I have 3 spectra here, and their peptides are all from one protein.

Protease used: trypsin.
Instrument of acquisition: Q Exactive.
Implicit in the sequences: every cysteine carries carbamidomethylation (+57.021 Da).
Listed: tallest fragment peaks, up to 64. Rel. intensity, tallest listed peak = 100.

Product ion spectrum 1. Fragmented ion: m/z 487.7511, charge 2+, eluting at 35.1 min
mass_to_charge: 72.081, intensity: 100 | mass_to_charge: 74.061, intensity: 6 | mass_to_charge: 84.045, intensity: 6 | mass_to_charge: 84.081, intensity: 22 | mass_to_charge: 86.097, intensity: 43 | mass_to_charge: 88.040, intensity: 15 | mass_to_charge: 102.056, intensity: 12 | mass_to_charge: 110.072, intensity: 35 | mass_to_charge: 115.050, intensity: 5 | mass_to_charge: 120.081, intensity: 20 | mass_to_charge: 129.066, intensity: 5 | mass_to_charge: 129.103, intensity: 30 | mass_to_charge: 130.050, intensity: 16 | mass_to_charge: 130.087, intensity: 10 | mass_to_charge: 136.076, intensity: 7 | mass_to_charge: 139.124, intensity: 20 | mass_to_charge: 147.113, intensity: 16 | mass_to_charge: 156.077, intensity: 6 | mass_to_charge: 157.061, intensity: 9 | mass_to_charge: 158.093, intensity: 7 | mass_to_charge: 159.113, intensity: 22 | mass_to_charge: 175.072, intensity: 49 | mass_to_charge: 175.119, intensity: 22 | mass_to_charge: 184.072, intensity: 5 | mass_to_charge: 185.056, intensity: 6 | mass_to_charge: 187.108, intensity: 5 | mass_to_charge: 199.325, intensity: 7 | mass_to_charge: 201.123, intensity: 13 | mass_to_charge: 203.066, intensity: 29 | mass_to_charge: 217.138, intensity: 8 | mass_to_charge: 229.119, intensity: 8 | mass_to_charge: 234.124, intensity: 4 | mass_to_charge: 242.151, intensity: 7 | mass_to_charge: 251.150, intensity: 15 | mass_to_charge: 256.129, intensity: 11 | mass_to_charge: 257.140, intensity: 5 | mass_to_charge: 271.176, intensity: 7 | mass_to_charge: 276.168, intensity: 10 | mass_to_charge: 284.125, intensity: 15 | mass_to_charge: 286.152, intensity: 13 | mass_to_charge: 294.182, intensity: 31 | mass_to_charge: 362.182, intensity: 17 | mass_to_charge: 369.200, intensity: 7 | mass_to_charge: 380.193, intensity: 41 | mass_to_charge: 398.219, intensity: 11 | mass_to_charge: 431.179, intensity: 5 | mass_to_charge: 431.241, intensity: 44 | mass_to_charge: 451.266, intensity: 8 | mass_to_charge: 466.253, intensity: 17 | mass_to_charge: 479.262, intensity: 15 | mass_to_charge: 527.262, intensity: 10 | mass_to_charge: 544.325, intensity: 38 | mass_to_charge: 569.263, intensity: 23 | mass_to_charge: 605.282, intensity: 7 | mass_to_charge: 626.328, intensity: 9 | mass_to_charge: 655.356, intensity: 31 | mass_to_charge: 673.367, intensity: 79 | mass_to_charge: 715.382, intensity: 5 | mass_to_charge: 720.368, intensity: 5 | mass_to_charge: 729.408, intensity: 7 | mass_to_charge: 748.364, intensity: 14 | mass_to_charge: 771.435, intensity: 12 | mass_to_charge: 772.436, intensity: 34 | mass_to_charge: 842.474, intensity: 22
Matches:
* DSVELHFK (prob. 99%)
Fragment annotation: imm V at 72.081, imm E-18 at 84.045, imm K-17 at 84.081, imm L/I at 86.097, a1 at 88.040, imm E at 102.056, imm H at 110.072, imm F at 120.081, y1-18 at 129.103, y1-17 at 130.087, y1 at 147.113, int SV-28 at 159.113, a2 at 175.072, b2-18 at 185.056, int SV at 187.108, int VE-28 at 201.123, b2 at 203.066, int VE at 229.119, int LH at 251.150, b3-18 at 284.125, y2 at 294.182, int ELH-18 at 362.182, int ELH at 380.193, int LHF at 398.219, b4 at 431.179, y3 at 431.241, int VELH at 479.262, int ELHF at 527.262, y4 at 544.325, y5-18 at 655.356, y5 at 673.367, y6 at 772.436

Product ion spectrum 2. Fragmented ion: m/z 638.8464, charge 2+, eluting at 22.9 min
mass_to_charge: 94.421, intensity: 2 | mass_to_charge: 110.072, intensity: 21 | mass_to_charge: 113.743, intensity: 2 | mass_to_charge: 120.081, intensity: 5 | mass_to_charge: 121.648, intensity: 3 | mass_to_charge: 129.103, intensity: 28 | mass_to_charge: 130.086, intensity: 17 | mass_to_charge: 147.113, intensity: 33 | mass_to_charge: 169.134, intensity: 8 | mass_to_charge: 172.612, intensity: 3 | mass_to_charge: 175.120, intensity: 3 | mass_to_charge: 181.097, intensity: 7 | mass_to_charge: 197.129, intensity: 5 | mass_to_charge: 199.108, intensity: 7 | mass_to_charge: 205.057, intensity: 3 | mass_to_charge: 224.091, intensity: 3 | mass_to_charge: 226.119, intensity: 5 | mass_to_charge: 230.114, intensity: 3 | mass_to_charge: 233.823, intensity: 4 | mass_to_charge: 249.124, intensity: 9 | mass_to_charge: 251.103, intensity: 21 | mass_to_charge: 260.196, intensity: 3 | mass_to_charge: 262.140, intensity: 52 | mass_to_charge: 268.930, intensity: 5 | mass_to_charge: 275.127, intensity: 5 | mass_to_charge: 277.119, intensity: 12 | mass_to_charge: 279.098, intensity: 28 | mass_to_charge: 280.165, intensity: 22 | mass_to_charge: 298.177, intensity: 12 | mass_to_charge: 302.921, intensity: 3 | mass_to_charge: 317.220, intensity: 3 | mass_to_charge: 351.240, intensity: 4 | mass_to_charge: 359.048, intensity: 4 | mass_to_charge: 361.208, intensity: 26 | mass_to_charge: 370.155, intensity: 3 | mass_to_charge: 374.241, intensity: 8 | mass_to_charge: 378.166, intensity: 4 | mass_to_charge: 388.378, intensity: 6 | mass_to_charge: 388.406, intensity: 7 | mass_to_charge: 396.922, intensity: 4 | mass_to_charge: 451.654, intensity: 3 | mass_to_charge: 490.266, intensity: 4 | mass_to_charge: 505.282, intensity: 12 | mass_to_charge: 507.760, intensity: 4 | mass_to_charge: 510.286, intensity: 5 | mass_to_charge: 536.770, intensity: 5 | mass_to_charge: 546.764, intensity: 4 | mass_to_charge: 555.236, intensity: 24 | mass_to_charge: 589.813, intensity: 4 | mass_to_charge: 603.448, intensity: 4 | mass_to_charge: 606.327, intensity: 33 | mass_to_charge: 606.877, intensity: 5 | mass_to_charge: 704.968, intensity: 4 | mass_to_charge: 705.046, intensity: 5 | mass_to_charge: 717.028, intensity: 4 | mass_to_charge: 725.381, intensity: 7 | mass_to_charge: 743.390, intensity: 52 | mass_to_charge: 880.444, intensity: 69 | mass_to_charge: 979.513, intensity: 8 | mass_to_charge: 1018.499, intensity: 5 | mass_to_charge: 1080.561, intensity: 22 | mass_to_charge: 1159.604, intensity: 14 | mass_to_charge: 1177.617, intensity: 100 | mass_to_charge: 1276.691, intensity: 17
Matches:
* VPTVHHTMGGLK (prob. 99%)
Fragment annotation: imm H at 110.072, y1-18 at 129.103, y1-17 at 130.086, y1 at 147.113, a2 at 169.134, int PT-18 at 181.097, b2 at 197.129, int PT at 199.108, y2 at 260.196, int HH at 275.127, b3-18 at 280.165, b3 at 298.177, y3 at 317.220, int HTM at 370.155, y4 at 374.241, y9^2+ at 490.266, y5 at 505.282, y6 at 606.327, y7-18 at 725.381, y7 at 743.390, y8 at 880.444, y9 at 979.513, y10 at 1080.561, y11-18 at 1159.604, y11 at 1177.617, p at 1276.691

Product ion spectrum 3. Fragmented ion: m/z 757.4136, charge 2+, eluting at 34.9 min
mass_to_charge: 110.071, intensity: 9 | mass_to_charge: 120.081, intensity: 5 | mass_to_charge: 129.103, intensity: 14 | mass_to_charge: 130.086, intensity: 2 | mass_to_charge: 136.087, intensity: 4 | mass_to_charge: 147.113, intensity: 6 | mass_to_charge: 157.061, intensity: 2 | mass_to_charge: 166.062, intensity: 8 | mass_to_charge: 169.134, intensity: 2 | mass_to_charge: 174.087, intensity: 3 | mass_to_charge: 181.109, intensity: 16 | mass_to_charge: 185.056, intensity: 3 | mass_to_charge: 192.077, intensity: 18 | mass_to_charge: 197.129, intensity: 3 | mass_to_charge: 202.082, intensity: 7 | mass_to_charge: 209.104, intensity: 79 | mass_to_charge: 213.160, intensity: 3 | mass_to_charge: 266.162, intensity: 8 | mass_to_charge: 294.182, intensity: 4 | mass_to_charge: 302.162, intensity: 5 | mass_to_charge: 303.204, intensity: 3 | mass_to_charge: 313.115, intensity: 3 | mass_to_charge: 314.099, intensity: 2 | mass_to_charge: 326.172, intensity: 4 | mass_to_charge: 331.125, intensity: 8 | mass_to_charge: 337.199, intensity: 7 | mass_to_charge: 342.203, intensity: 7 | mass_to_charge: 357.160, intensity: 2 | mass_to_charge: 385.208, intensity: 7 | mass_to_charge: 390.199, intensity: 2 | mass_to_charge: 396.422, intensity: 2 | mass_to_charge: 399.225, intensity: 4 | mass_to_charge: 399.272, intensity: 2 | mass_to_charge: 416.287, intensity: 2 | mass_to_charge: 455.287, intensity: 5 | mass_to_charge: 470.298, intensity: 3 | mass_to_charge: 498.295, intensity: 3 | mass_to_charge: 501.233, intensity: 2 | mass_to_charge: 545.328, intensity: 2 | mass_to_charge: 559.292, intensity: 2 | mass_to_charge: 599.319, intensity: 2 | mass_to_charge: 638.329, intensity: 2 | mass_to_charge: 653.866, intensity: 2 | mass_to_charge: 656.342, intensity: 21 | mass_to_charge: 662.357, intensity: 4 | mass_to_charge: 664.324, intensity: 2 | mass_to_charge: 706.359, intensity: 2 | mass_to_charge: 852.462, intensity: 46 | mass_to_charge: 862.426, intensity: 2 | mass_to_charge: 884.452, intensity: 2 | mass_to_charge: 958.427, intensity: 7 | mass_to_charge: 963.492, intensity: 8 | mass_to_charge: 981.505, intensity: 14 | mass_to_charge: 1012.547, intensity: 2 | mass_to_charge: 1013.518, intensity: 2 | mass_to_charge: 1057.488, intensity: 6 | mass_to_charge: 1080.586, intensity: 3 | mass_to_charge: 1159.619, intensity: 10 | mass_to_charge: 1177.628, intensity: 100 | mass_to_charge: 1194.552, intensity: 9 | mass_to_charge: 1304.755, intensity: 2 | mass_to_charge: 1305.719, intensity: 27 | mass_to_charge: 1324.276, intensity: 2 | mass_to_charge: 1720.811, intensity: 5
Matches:
* AHKPVEPVGTGFFK (prob. 99%)
Fragment annotation: imm H at 110.071, imm F at 120.081, y1-18 at 129.103, y1-17 at 130.086, y1 at 147.113, int PV-28 at 169.134, a2 at 181.109, int PV at 197.129, b2 at 209.104, int HK at 266.162, y2 at 294.182, int PVE at 326.172, b3 at 337.199, int PVGTGF at 559.292, y5 at 599.319, y6-18 at 638.329, y6 at 656.342, b6 at 662.357, y8 at 852.462, y9-18 at 963.492, y9 at 981.505, y11-18 at 1159.619, y11 at 1177.628, y12 at 1305.719

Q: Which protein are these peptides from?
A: Urocanate reductase (FUT82_04145, A0A0B7GRK1, Treponema phagedenis).

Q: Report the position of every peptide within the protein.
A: DSVELHFK (201-208), AHKPVEPVGTGFFK (259-272), VPTVHHTMGGLK (525-536).

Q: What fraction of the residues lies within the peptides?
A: 34/593 residues (6%).